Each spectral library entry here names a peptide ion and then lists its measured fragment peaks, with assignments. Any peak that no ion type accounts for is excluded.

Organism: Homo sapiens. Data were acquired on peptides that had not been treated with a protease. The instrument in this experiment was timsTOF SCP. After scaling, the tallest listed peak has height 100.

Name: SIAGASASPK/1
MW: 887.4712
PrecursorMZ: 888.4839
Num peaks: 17
331.204 51 y_3
372.228 42 a_5
400.225 36 b_5
402.239 36 y_4
459.255 39 a_6
469.243 79 b_6-H2O
471.261 32 y_5-H2O
487.252 16 b_6
489.268 53 y_5
540.285 18 b_7-H2O
558.288 34 b_7
599.311 30 y_7-H2O
617.327 100 y_7
627.310 40 b_8-H2O
645.326 100 b_8
688.362 67 y_8
870.479 72 parent-H2O
P(correct): 0.99

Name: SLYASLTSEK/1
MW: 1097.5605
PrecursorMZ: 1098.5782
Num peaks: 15
217.082 23 SE internal
302.175 17 SLT internal
363.188 97 y_3
435.235 29 b_4
464.234 100 y_4
504.248 32 b_5-H2O
522.256 45 b_5
577.329 38 y_5
617.335 24 b_6-H2O
635.343 17 b_6
664.347 88 y_6
718.382 24 b_7-H2O
735.387 90 y_7
898.458 24 y_8
1080.584 47 parent-H2O
P(correct): 0.99

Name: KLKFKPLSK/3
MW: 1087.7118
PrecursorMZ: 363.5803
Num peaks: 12
234.150 12 y_2
298.178 15 PLS internal
347.231 21 y_3
389.252 15 LKF internal
444.286 100 y_4
472.309 65 y_8-NH3 2+
486.310 11 FKPL internal
517.355 29 b_4
555.347 14 y_5-NH3
701.436 11 y_6-H2O
719.448 65 y_6
960.631 28 y_8
P(correct): 0.99

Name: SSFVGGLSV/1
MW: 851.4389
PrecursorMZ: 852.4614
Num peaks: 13
421.215 27 b_4
432.247 42 y_5
517.246 64 b_6-H2O
531.317 51 y_6
535.253 36 b_6
620.343 100 a_7
630.323 67 b_7-H2O
648.337 74 b_7
678.387 24 y_7
717.358 27 b_8-H2O
735.375 44 b_8
765.418 21 y_8
834.434 33 parent-H2O
P(correct): 0.99

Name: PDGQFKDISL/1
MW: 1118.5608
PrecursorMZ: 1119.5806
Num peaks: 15
276.171 6 FK internal
398.174 7 b_4
517.240 12 a_5
527.228 10 b_5-H2O
528.207 6 b_5-NH3
545.238 25 b_5
575.346 33 y_5
656.310 14 b_6-NH3
673.332 52 b_6
722.410 14 y_6
770.346 47 b_7-H2O
788.363 75 b_7
884.432 10 b_8-NH3
901.448 100 b_8
988.496 24 b_9
P(correct): 0.99

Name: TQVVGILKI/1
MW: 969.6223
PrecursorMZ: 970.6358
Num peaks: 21
230.116 6 b_2
260.202 8 y_2
270.183 7 VGI internal
329.184 31 b_3
355.271 7 y_3-H2O
369.251 9 VVGI internal
373.285 13 y_3
412.294 9 GILK internal
428.255 13 b_4
457.276 7 a_5
467.263 8 b_5-H2O
485.274 72 b_5
543.387 45 y_5
570.363 20 a_6
598.356 100 b_6
642.460 34 y_6
683.450 7 a_7
693.429 13 b_7-H2O
711.443 50 b_7
741.524 17 y_7
952.630 11 parent-H2O
P(correct): 0.99